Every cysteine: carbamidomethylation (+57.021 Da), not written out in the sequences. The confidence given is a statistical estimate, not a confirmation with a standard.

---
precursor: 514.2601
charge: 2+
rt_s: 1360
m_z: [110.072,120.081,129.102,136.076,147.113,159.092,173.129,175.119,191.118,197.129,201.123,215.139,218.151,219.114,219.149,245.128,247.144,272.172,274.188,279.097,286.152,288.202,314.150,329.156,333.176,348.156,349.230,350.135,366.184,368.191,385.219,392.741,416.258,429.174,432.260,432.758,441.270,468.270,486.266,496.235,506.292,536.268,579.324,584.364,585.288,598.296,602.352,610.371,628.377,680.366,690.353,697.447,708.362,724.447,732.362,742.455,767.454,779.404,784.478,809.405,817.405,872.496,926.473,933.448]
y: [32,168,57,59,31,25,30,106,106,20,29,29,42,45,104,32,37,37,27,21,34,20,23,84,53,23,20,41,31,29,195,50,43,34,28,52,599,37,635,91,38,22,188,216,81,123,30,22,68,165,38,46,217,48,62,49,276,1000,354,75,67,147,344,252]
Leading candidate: AFEIAYDAK (confidence 90%)
Mods: none
Elemental formula: C48H70N10O15
Mass error: +3.3 ppm
From protein: CSN8/PSMD8/EIF3K domain-containing protein (PPAR00522_LOCUS17846, A0A6U0XYY1)
Protein positions: 12-20
Measured neutral mass: 1026.506 Da
Stretches of unproven order: A1-F2, I4-A5
Marked peaks: 120.08 (immonium F), 129.10 (y_1-H2O), 136.08 (immonium Y), 147.11 (y_1), 191.12 (a_2), 201.12 (y_2-NH3), 218.15 (y_2), 219.11 (b_2), 333.18 (y_3), 348.16 (b_3), 496.24 (y_4), 680.37 (y_6), 809.41 (y_7)

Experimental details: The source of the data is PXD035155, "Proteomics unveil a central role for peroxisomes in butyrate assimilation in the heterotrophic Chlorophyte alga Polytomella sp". Species of origin: Polytomella sp. SAG 198.80. Conditions of this sample: strain: SAG 198.80; material: cells; medium: HBP medium with butyrate (1 gC/L); time: exponential growth phase. The protein sample was treated with trypsin for digestion. Note that the instrument was Q Exactive HF.